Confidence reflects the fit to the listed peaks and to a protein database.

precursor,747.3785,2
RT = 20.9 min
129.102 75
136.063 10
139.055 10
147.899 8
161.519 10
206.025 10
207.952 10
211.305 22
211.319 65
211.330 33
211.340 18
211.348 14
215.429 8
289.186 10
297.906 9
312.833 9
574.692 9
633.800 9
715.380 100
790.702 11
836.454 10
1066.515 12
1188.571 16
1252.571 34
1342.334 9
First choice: KIGEEATETVM(+15.99)AAK
Probability: 60%
Fragment assignments:
mz,ion
129.102,y1-H2O
289.186,y3
715.380,precursor-CH4SO 2+
1066.515,y10
1188.571,y12-CH4SO
1252.571,y12

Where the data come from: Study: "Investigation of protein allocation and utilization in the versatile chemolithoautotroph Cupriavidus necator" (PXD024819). The sample originates from Cupriavidus necator H16. The sample: strain: H16 (DSM 428); genome: GCA_000009285.2; material: whole cells; setting: chemostat steady state; medium: minimal medium, ammonium limitation (fructose carbon source); dilution rate: 0.25 per hour. The proteins were cleaved with trypsin. Tandem mass spectra were obtained on Q Exactive HF by means of HCD fragmentation.